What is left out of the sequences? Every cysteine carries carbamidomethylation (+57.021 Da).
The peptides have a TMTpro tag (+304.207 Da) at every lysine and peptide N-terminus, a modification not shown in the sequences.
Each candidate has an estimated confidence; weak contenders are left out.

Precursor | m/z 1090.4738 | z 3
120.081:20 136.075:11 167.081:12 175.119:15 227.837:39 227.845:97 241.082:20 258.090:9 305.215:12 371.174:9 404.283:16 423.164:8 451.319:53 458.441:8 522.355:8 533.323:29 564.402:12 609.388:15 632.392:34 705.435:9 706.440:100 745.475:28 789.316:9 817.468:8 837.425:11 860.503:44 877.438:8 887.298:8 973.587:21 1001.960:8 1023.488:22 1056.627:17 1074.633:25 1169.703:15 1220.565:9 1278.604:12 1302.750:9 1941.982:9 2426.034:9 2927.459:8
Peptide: VEVIDLTIDS[Phospho]S[Phospho]S[Phospho]DEEEEEPSAK
Conf.: 0.75
Next best: anything else (0.25)
Observed mass: 3268.400 Da
Fragment assignments:
120.081 20 ?
136.075 11 ?
167.081 12 ?
175.119 15 ?
227.837 39 ?
227.845 97 ?
241.082 20 ?
258.090 9 ?
305.215 12 cleaved tag
371.174 9 ?
404.283 16 b1
423.164 8 ?
451.319 53 y1
458.441 8 ?
522.355 8 y2
533.323 29 b2
564.402 12 ?
609.388 15 y3
632.392 34 b3
705.435 9 ?
706.440 100 y4
745.475 28 b4
789.316 9 ?
817.468 8 y5-H2O
837.425 11 ?
860.503 44 b5
877.438 8 ?
887.298 8 ?
973.587 21 b6
1001.960 8 ?
1023.488 22 ?
1056.627 17 b7-H2O
1074.633 25 b7
1169.703 15 b8-H2O
1220.565 9 ?
1278.604 12 ?
1302.750 9 b9
1941.982 9 ?
2426.034 9 ?
2927.459 8 ?

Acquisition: Derived from Homo sapiens. Sample details: method: TMTpro 18-plex, Orbitrap HCD MS2. Peptides were generated by digestion with trypsin. Dissociation method: HCD.